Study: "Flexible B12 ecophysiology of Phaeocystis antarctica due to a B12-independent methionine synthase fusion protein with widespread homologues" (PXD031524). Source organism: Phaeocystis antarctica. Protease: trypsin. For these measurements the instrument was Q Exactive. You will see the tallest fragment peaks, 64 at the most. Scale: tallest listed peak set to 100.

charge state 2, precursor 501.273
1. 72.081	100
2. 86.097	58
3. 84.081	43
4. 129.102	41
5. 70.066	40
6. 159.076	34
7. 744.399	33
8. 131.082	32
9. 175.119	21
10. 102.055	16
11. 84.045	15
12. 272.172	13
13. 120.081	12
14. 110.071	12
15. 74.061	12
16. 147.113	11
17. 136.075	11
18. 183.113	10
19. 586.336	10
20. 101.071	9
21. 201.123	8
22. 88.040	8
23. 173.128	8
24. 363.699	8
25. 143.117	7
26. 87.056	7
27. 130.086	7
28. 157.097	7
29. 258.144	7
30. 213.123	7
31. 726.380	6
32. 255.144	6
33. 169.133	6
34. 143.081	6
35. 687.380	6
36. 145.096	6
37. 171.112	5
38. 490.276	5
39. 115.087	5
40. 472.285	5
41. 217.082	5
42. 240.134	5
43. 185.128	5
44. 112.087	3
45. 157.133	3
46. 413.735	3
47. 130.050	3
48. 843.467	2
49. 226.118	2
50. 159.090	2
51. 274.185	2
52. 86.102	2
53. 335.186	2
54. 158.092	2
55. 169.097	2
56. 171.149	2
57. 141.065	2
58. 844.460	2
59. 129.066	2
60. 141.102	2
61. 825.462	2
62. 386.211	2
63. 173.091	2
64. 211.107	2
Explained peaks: 175.119: y1, 272.172: y2, 472.285: y4, 586.336: y5, 687.380: y6, 744.399: y7, 843.467: y8, 159.076: b2, 258.144: b3, 158.092: y1-NH3, 255.144: y2-NH3, 335.186: y6-H2O++, 363.699: y7-H2O++, 825.462: y8-H2O, 141.065: b2-H2O, 240.134: b3-H2O, 131.082: a2, 129.102: int(VG-CO), 143.117: int(AV-CO), 157.097: int(VG), 171.112: int(AV), 173.128: int(SL-CO), 183.113: int(SL-H2O), 201.123: int(SL), 70.066: imm(P), 72.081: imm(V), 74.061: imm(T), 86.097: imm(L/I), 87.056: imm(N), 112.087: imm(R-NH3)
Putative peptide: SAVGTNSLPR - high, 99%
PTMs: none
Elemental formula: C41H72N14O15
Intensity explained: 68%
Cleavages seen: 7 of 9
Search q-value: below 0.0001
Stretches of unproven order: S1-A2, S7-L8